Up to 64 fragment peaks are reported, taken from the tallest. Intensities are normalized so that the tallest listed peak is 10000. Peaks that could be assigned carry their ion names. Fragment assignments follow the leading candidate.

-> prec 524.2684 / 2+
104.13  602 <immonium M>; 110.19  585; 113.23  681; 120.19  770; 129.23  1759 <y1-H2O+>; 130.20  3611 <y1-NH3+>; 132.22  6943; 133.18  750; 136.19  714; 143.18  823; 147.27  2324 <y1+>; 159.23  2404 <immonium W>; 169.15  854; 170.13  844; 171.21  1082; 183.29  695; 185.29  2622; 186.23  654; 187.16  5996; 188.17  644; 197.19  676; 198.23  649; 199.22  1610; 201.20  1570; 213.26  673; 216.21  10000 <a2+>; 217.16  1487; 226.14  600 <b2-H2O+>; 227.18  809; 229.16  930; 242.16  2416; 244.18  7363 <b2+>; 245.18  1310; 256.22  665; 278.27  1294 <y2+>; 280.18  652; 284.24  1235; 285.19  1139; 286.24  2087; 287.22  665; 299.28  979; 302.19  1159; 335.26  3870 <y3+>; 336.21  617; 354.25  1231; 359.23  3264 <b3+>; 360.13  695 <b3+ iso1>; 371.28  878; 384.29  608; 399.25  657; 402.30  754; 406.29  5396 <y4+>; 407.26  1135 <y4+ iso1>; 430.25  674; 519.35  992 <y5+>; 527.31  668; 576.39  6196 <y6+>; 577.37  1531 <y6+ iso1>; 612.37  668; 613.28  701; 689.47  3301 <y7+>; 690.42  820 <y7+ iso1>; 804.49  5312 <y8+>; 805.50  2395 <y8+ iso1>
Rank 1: GWDIGIAGMK [firm, 99%]
Theoretical neutral mass: 1046.5219 Da | Precursor error: +0.3 ppm | Bond coverage: 8 of 9 | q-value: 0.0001 | Protein: peptidylprolyl isomerase (LOC725976, A0A7M7INY7) | Measured neutral mass: 1046.522 Da

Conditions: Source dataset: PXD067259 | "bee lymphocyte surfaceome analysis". Sample from Apis mellifera. Sample conditions: material: hemocytes; extract: cell-surface tryptic shaving peptides. Proteolytic enzyme: trypsin. Recorded with HCD fragmentation (instrument: Orbitrap Exploris 240). Expect fragment mass errors of up to 0.5 m/z.